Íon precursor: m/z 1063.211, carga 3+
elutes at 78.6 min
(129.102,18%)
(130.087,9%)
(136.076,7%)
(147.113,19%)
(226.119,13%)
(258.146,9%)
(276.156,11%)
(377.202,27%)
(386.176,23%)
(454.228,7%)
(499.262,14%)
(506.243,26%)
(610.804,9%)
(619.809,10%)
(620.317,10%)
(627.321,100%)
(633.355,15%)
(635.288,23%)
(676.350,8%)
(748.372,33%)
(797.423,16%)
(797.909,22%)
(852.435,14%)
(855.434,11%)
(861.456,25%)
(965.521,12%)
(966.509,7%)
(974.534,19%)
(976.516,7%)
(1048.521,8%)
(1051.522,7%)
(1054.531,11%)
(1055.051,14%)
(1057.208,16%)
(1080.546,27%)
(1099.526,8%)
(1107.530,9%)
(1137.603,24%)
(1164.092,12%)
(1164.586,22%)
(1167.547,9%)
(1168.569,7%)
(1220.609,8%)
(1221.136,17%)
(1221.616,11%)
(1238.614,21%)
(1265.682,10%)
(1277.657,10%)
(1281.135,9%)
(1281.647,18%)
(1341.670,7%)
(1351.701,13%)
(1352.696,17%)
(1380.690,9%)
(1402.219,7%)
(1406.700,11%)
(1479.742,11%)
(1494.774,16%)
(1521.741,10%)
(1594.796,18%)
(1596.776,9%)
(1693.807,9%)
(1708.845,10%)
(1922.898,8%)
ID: GRGDIQPQLDSALQDVNDKYLLLEETEK
ID confidence: 99%
Lower-ranked matches: none in contention
Molecular formula: C137H223N37O50
Theoretical neutral mass: 3186.6045 Da
Intensity explained: 83%
Bond coverage: 21 of 27
Protein: Protein MTSS 1 (MTSS1, O43312)
Residues: 154-181
Organism: Homo sapiens
Precursor neutral mass: 3186.611 Da
Marked peaks:
ion	m/z
y1-H2O	129.102
y1-NH3	130.087
imm(Y)	136.076
y1	147.113
int QP	226.119
y2-H2O	258.146
y2	276.156
y3	377.202
b4	386.176
int DIQP	454.228
b5	499.262
y4	506.243
b12-H2O^2	610.804
b12^2	619.809
b12^2+i	620.317
b6	627.321
y10^2	633.355
y5	635.288
b13^2	676.350
y6	748.372
y13^2	797.423
b15^2	797.909
b8	852.435
y7	861.456
b9	965.521
y16-H2O^2	966.509
y8	974.534
y18^2	1054.531
p-H2O^3	1057.208
b10	1080.546
b20^2	1107.530
y9	1137.603
b21^2	1164.092
b21^2+i	1164.586
b22^2	1220.609
b12	1238.614
y10	1265.682
y22^2	1281.135
y22^2+i	1281.647
b24^2	1341.670
b13	1351.701
b13+i	1352.696
b14	1479.742
y12	1494.774
b15	1594.796
y14	1708.845
b18	1922.898

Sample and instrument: Species of origin: Homo sapiens. The sample: extract: whole proteome; method: triplex SILAC (light/medium/heavy), basic reversed-phase fractionation, Q Exactive; silac mix: light DMSO, medium lenalidomide 1 uM, heavy lenalidomide 10 uM; fraction: 04. Proteolytic enzyme: trypsin. The technique used to fragment the peptides was HCD.